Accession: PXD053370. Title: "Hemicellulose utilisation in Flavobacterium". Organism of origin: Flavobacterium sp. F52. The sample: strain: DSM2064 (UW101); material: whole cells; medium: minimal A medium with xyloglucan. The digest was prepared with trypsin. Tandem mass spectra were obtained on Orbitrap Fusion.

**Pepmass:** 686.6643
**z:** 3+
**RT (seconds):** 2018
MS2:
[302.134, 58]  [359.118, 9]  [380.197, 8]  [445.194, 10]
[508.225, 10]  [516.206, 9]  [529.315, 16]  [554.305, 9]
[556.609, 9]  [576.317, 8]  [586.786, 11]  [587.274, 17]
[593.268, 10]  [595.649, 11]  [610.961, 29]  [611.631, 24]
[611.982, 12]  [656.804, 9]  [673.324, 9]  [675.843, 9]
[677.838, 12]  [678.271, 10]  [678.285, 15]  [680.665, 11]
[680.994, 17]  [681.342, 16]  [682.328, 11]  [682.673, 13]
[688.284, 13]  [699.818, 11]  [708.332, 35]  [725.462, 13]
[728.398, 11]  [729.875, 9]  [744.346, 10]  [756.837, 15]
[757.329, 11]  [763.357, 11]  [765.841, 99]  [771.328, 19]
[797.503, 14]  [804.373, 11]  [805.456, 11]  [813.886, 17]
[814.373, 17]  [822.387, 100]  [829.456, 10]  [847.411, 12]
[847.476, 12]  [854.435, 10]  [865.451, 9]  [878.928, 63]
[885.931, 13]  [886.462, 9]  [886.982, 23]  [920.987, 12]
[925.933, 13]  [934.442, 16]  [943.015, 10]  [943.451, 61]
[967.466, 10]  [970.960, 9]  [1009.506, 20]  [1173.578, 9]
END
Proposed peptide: TAELLDNEYSGHFGTYIK (confidence 99%)
Elemental formula: C93H136N22O31; Measured neutral mass: 2056.971 Da; Order taken from the database: T1-A2, N7-E8, S10-G11, F13-K18
Ions assigned: 728.40 y6, 865.45 y7, 1009.51 y9, 586.79 y10^2, 708.33 y12^2, 765.84 y13^2, 822.39 y14^2, 878.93 y15^2, 943.45 y16^2, 302.13 b3, 699.82 y12-17^2, 756.84 y13-18^2, 757.33 y13-17^2, 934.44 y16-18^2, 680.67 prec-18^3, 680.99 prec-17^3, 359.12 internal DNE